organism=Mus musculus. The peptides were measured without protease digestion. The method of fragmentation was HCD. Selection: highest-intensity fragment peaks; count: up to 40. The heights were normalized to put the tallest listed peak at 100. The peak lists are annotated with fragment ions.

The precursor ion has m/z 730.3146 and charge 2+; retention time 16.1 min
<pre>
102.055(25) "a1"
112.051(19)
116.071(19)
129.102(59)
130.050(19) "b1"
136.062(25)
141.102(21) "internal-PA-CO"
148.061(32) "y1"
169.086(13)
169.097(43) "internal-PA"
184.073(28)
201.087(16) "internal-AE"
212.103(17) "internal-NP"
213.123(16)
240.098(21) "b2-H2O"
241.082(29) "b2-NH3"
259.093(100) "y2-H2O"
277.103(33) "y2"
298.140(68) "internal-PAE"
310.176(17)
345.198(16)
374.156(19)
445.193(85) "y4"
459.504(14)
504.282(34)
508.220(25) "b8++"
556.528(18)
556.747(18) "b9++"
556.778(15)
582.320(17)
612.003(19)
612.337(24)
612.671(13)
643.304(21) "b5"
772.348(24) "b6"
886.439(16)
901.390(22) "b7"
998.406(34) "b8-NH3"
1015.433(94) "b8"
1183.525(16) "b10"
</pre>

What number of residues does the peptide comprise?
12 residues in total.

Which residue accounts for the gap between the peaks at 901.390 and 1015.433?
With a residue mass of 114.043, asparagine (N) matches the gap of 114.043.

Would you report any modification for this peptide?
Yes: acetylation on the N-terminus.

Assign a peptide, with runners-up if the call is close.
1. (ac)-SQKQEEENPAEE (confidence 99%)